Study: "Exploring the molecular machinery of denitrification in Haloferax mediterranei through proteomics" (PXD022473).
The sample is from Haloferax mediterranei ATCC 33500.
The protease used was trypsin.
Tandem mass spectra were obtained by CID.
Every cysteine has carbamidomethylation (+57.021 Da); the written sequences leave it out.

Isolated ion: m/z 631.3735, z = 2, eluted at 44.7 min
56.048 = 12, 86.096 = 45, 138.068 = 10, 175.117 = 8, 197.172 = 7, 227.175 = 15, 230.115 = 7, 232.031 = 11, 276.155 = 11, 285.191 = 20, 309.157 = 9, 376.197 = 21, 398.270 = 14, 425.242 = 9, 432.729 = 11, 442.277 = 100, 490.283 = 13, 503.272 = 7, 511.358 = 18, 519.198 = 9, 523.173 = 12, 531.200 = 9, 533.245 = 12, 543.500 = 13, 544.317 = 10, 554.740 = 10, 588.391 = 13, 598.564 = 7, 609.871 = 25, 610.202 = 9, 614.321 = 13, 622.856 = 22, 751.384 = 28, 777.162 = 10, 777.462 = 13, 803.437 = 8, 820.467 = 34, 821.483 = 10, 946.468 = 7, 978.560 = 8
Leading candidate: K(+43.01)LIIHGDPGIR
Estimated confidence: 0.90
Mods: carbamylation on K1
Monoisotopic mass: 1260.7303 Da
Cleavages seen: 6 of 10
Protein: Uncharacterized protein (HFX_0661, I3R2C5)
Fragment assignments:
56.048 = 12 (n/a), 86.096 = 45 (immonium L/I), 138.068 = 10 (n/a), 175.117 = 8 (y1+), 197.172 = 7 (n/a), 227.175 = 15 (int. LI), 230.115 = 7 (n/a), 232.031 = 11 (n/a), 276.155 = 11 (n/a), 285.191 = 20 (b2+), 309.157 = 9 (n/a), 376.197 = 21 (y7++), 398.270 = 14 (b3+), 425.242 = 9 (y4-NH3+), 432.729 = 11 (y8++), 442.277 = 100 (y4+), 490.283 = 13 (n/a), 503.272 = 7 (n/a), 511.358 = 18 (b4+), 519.198 = 9 (n/a), 523.173 = 12 (n/a), 531.200 = 9 (n/a), 533.245 = 12 (n/a), 543.500 = 13 (n/a), 544.317 = 10 (b10++), 554.740 = 10 (n/a), 588.391 = 13 (n/a), 598.564 = 7 (n/a), 609.871 = 25 (n/a), 610.202 = 9 (n/a), 614.321 = 13 (y6+), 622.856 = 22 (precursor-NH3++), 751.384 = 28 (y7+), 777.162 = 10 (n/a), 777.462 = 13 (n/a), 803.437 = 8 (b7-NH3+), 820.467 = 34 (b7+), 821.483 = 10 (n/a), 946.468 = 7 (n/a), 978.560 = 8 (n/a)